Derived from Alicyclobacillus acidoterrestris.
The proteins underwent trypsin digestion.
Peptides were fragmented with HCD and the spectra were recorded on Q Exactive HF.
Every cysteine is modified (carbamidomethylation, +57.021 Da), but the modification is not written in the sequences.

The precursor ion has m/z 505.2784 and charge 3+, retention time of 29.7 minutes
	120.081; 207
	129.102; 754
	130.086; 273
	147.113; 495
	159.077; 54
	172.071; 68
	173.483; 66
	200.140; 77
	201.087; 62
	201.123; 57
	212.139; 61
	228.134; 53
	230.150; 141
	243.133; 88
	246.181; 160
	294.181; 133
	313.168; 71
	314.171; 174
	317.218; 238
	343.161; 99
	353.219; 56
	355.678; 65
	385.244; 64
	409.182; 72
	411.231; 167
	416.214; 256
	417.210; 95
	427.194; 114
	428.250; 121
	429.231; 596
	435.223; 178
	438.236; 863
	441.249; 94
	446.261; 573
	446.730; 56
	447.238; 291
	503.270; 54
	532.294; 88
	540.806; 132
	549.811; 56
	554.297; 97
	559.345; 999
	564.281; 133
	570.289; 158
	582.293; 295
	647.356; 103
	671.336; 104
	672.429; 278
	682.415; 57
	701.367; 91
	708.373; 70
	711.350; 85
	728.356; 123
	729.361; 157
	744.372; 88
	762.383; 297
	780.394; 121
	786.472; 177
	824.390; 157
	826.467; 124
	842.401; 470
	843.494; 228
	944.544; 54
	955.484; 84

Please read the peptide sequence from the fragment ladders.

The 3+ precursor ion, m/z 505.2784, has neutral mass 1512.813 Da.

Reading the y ions from the C-terminus, with water plus a proton (19.018) as the start:
y1 147.113: +128.095 = K
y2 246.181: +99.068 = V
y3 317.218: +71.037 = A
y4 446.261: +129.043 = E
y5 559.345: +113.084 = L/I
y6 672.429: +113.084 = L/I
y7 786.472: +114.043 = N
y8 843.494: +57.022 = G
y9 944.544: +101.050 = T
Difference between MH+ and the last y ion: 569.28 = residues left unassigned

b ions read from the N-terminal end; the starting point is a proton (1.007):
b2 230.150: +229.143 = a gap that fits K + T (order open)
b 416.214: +186.064 = a gap that fits W, or A + D, or E + G (order open)
b 570.289: +154.075 = a gap that fits G + P (order open)
b 671.336: +101.047 = T
b 728.356: +57.020 = G
b 842.401: +114.045 = N
b 955.484: +113.083 = L/I

That gives {229.143}{186.064}{154.075}TGNLLEAVK; these steps do not settle the rest. Read L as L or I.

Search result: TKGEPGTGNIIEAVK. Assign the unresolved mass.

TK weighs 229.143, for the gap of 229.143.
GE weighs 186.064, for the gap of 186.064.
PG weighs 154.074, for the gap of 154.075.
Calculated mass 1512.815 Da; observed 1512.813 Da.

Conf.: near certain
Annotation: {"y1": 147.113, "y2": 246.181, "y3": 317.218, "y4": 446.261, "y5": 559.345, "y6": 672.429, "y7": 786.472, "y8": 843.494, "y9": 944.544, "y11 2+": 549.811, "b2": 230.150, "b4": 416.214, "b6": 570.289, "b7": 671.336, "b8": 728.356, "b9": 842.401, "b10": 955.484, "y1-H2O": 129.102, "y1-NH3": 130.086, "y4-H2O": 428.250, "y4-NH3": 429.231, "y8-NH3": 826.467, "y11-H2O 2+": 540.806, "b2-H2O": 212.139, "b8-H2O 2+": 355.678, "b9-H2O": 824.390, "int GT": 159.077, "int GN": 172.071, "int NI-CO": 200.140, "int EA": 201.087, "int NI": 228.134, "int IE": 243.133, "int IEA": 314.171, "int PGTGN": 427.194}